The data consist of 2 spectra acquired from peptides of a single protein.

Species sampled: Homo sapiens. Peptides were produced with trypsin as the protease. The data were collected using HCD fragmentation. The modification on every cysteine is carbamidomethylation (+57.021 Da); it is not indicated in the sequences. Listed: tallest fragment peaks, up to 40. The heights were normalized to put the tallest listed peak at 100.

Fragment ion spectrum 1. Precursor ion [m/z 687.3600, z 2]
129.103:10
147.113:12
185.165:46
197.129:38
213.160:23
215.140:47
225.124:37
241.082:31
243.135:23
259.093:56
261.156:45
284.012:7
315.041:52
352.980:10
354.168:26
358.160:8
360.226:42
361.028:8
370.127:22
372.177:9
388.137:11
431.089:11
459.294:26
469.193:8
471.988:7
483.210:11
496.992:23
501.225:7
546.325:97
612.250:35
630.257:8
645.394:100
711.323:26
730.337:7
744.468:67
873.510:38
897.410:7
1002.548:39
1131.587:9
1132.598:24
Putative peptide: ELEEQ[Deamidated]VVSVVNK - 99%
Peak labels:
645.394 y6
546.325 y5
744.468 y7
259.093 int(EE)
215.140 a2
261.156 y2
360.226 y3
1002.548 y9
873.510 y8
225.124 b2-H2O
612.250 b5-H2O
241.082 int(EE-H2O)
459.294 y4
711.323 b6-H2O
354.168 b3-H2O
243.135 b2
370.127 int(EEQ[Deamidated]-H2O)
147.113 y1
483.210 b4-H2O
388.137 int(EEQ[Deamidated])
129.103 y1-H2O
372.177 b3
1131.587 y10
630.257 b5
358.160 int(EQ[Deamidated]V)
501.225 b4

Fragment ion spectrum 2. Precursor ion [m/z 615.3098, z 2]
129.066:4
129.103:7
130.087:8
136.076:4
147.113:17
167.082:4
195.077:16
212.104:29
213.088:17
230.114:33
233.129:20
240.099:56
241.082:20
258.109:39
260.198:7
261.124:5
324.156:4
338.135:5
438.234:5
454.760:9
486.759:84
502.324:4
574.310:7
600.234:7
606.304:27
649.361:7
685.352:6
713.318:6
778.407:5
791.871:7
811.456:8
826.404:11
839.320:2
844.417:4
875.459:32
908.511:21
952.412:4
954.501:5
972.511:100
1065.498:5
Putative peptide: QEPPEM[Oxidation]ELLK - 99%
Peak labels:
972.511 y8
486.759 y8 2+
240.099 b2-H2O
258.109 b2
230.114 a2
875.459 y7
606.304 parent-H2O 2+
908.511 y8-CH4SO
241.082 b2-NH3
147.113 y1
454.760 y8-CH4SO 2+
811.456 y7-CH4SO
130.087 y1-NH3
649.361 y5
260.198 y2
600.234 int(PPEM[Oxidation]E)
129.103 y1-H2O
713.318 int(PPEM[Oxidation]EL)
338.135 b3-NH3
954.501 y8-H2O
778.407 y6
438.234 y7 2+
1065.498 b9-H2O
502.324 y4
324.156 int(EPP)
952.412 b8-H2O
839.320 b7-H2O

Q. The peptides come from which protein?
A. Trafficking protein particle complex subunit 8 (TRAPPC8, Q9Y2L5).

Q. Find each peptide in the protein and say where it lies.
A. ELEEQVVSVVNK (712-723), QEPPEMELLK (1279-1288).

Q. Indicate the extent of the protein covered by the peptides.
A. Together they cover 22 out of 1435 residues (2%).